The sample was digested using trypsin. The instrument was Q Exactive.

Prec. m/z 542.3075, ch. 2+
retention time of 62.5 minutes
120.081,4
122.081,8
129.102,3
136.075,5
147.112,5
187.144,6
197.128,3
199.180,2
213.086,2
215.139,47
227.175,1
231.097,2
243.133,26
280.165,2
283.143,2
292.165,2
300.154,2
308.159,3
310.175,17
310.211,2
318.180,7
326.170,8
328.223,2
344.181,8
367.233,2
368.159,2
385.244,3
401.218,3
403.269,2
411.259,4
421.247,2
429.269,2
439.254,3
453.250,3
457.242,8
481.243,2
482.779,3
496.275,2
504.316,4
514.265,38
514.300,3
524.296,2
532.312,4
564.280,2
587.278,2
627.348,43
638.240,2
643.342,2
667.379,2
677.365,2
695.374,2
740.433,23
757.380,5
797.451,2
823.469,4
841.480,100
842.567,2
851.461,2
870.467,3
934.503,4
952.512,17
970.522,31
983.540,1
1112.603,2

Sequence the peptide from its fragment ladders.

Converting the precursor at m/z 542.3075 (2+) to neutral mass gives 1082.600 Da.

y ladder, read from the C-terminal end, beginning with water plus a proton (19.018):
y1 147.112: +128.094 = K
y2 310.175: +163.063 = Y
y3 457.242: +147.067 = F
y4 514.265: +57.023 = G
y5 627.348: +113.083 = L/I
y6 740.433: +113.085 = L/I
y7 841.480: +101.047 = T
y8 970.522: +129.042 = E
From the final y ion to the full peptide (MH+): 113.09 = L/I

b ladder, starting at 1.007 for a proton, read from the N-terminus:
b2 243.133: +242.126 = possibly E + L/I, or K + N
b3 344.181: +101.048 = T

The peptide in the match is LETLLGFYK, at 1082.601 Da by calculation. Caveat: nothing in these steps tells L from I.

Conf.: very strong
Annotated peaks: 841.480 y(7) | 215.139 a(2) | 627.348 y(5) | 514.265 y(4) | 970.522 y(8) | 243.133 b(2) | 740.433 y(6) | 310.175 y(2) | 952.512 y(8)-H2O | 326.170 b(3)-H2O | 457.242 y(3) | 344.181 b(3) | 318.180 LGF internal | 147.112 y(1) | 136.075 immonium Y | 120.081 immonium F | 823.469 y(7)-H2O | 385.244 TLLG internal | 439.254 b(4)-H2O | 129.102 y(1)-H2O | 292.165 y(2)-H2O | 481.243 LGFY internal | 213.086 ET-H2O internal | 231.097 ET internal | 368.159 GFY internal | 199.180 LL-CO internal | 421.247 y(7)++ | 310.211 TLL-H2O internal | 328.223 TLL internal | 227.175 LL internal